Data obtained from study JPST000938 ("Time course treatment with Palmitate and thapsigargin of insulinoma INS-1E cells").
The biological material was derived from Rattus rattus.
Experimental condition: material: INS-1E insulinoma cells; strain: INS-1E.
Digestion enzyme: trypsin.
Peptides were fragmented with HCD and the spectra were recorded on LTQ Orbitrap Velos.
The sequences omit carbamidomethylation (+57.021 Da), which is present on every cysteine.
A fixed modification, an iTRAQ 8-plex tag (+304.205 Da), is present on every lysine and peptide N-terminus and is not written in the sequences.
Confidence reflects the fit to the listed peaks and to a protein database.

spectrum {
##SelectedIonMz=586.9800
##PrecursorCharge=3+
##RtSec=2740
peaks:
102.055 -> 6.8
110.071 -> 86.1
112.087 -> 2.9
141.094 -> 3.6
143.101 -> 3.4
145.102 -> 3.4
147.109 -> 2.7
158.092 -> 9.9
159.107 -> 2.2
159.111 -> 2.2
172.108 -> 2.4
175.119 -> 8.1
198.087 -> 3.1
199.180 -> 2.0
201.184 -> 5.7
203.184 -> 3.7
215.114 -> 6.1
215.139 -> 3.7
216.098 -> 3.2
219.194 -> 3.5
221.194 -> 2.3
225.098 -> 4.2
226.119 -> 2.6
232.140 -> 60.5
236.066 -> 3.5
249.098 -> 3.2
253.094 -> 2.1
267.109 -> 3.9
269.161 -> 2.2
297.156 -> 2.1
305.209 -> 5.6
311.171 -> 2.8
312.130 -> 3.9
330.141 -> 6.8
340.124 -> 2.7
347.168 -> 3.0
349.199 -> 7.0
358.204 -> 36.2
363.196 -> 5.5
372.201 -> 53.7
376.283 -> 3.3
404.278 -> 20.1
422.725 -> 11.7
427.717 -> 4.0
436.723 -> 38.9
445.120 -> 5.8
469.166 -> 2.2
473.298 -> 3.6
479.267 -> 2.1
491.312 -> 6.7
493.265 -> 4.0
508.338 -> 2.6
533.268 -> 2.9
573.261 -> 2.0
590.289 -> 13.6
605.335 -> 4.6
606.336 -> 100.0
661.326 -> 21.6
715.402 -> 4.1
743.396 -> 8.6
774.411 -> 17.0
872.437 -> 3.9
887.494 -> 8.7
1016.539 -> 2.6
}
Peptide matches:
1. VSDHEILAGSVDGR, 99%
Modified residues: only the fixed ones; Elemental formula: C67[13C]7H123N22[15N]O26; Mass error: -1.9 ppm; Matched intensity: 81%; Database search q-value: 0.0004; Protein: WD repeat domain-containing protein 83 (Wdr83, Q5BLX8); Residues: 161-174; Residues the ladder does not order: S10-V11
Annotated peaks: 102.055 -> imm E; 110.071 -> imm H; 112.087 -> imm R-NH3; 158.092 -> y1-NH3; 175.119 -> y1; 198.087 -> internal AGS-H2O; 215.114 -> y2-NH3; 216.098 -> internal AGS; 225.098 -> internal DH-CO; 232.140 -> y2; 249.098 -> internal HE-H2O; 253.094 -> internal DH; 267.109 -> internal HE; 305.209 -> whole tag; 330.141 -> y3-NH3; 340.124 -> internal SDH; 347.168 -> y3; 363.196 -> b4-H2O^2; 372.201 -> b4^2; 376.283 -> a1; 404.278 -> b1; 427.717 -> b5-H2O^2; 436.723 -> b5^2; 469.166 -> internal SDHE; 473.298 -> b2-H2O; 491.312 -> b2; 493.265 -> b6^2; 533.268 -> y5; 573.261 -> y6-NH3; 590.289 -> y6; 606.336 -> b3; 661.326 -> y7; 715.402 -> a4; 743.396 -> b4; 774.411 -> y8; 872.437 -> b5; 887.494 -> y9; 1016.539 -> y10